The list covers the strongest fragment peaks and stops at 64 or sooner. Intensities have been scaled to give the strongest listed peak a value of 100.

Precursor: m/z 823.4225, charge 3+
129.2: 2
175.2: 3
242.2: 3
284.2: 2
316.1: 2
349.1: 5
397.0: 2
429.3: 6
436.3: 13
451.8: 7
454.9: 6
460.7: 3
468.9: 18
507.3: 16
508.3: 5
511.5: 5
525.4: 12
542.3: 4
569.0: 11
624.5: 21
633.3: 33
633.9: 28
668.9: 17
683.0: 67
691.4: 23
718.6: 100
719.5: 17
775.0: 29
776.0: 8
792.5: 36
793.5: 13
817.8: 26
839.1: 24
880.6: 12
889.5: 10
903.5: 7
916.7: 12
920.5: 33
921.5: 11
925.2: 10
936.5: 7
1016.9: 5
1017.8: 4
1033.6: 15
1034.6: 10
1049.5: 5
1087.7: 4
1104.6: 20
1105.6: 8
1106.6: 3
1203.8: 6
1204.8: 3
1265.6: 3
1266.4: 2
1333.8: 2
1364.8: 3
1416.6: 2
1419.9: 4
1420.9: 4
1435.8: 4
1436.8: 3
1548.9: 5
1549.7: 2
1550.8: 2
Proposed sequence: SGFHLEQHLSEVALQTALASSSR
Match confidence: confident, 99%
Source protein: Protein furry homolog (Fry, E9Q8I9)
Precursor neutral mass: 2467.246 Da
Order not shown by the fragments: S1-H4, E6-H8
Peaks accounted for: 175.2 = y1 | 349.1 = y3 | 397.0 = y8²⁺ | 429.3 = b4 | 436.3 = y4 | 460.7 = y9²⁺ | 468.9 = b8²⁺ | 507.3 = y5 | 508.3 = y5 13C | 525.4 = b9²⁺ | 542.3 = b5 | 569.0 = b10²⁺ | 624.5 = b11-H2O²⁺ | 633.3 = b11²⁺ | 683.0 = b12²⁺ | 691.4 = y7 | 718.6 = b13²⁺ | 775.0 = b14²⁺ | 792.5 = y8 | 793.5 = y8 13C | 817.8 = parent-H2O³⁺ | 839.1 = b15²⁺ | 880.6 = b16-H2O²⁺ | 889.5 = b16²⁺ | 903.5 = y9-NH3 | 920.5 = y9 | 921.5 = y9 13C | 925.2 = b17²⁺ | 936.5 = b8 | 1033.6 = y10 | 1034.6 = y10 13C | 1049.5 = b9 | 1087.7 = y11-NH3 | 1203.8 = y12 | 1204.8 = y12 13C | 1265.6 = b11 | 1266.4 = b11 13C | 1364.8 = b12 | 1419.9 = y14 | 1420.9 = y14 13C | 1435.8 = b13 | 1436.8 = b13 13C | 1548.9 = b14 | 1549.7 = b14 13C

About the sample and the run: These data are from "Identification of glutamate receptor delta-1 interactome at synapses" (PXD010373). The sample was obtained from Mus musculus. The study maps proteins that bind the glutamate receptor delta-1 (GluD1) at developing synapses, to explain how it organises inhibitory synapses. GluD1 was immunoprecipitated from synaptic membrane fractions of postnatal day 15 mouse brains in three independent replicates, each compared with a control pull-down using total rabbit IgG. Sample conditions: strain: Swiss; material: brain synaptic membrane fraction; time: postnatal day 15; extract: immunoprecipitation, on-bead tryptic digest. The digesting enzyme was trypsin. Peptides were fragmented with HCD and the spectra were recorded on Orbitrap Fusion Lumos. MS2 resolution: low (0.5 m/z tolerance).